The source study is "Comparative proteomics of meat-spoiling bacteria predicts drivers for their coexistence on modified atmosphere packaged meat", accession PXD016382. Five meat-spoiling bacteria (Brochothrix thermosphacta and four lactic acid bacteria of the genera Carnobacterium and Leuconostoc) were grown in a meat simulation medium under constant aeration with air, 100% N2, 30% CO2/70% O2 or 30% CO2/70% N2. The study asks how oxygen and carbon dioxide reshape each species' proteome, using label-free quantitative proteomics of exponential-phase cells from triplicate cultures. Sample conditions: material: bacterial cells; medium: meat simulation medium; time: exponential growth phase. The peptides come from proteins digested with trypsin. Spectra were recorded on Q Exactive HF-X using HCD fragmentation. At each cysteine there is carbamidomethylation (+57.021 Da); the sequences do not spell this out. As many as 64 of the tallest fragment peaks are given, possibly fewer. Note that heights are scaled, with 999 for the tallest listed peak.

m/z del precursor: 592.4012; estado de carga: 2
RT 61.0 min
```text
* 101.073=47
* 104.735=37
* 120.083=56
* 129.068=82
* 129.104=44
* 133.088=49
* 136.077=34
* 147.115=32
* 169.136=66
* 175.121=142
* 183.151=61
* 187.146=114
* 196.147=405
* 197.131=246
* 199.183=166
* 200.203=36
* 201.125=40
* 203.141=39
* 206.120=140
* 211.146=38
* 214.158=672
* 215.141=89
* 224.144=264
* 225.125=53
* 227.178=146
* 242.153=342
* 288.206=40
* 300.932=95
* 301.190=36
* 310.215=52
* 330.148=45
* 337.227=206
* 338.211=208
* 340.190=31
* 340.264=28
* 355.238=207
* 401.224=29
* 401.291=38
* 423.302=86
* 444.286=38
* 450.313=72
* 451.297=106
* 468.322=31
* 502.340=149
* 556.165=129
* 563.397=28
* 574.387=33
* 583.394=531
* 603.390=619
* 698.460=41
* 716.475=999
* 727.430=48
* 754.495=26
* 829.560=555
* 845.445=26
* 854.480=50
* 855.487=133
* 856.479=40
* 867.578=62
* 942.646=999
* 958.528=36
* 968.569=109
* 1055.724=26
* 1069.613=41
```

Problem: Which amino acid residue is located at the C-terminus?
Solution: It is arginine (R).

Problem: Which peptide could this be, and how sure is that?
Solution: QILILTTIIR
Confidence: 99%

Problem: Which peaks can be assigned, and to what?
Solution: y1 at 175.12, y2 at 288.21, y3 at 401.29, y4 at 502.34, y5 at 603.39, y6 at 716.48, y7 at 829.56, y8 at 942.65, y9 at 1055.72, b2 at 242.15, b3 at 355.24, b4 at 468.32, y6-H2O at 698.46, b2-H2O at 224.14, b2-NH3 at 225.13, b3-H2O at 337.23, b3-NH3 at 338.21, b4-H2O at 450.31, b4-NH3 at 451.30, b5-H2O at 563.40, a1 at 101.07, a2 at 214.16, precursor-H2O++ at 583.39, int. LT-CO at 187.15, int. LT-H2O at 197.13, int. IL-CO at 199.18, int. LT at 215.14, int. IL at 227.18, int. ILI at 340.26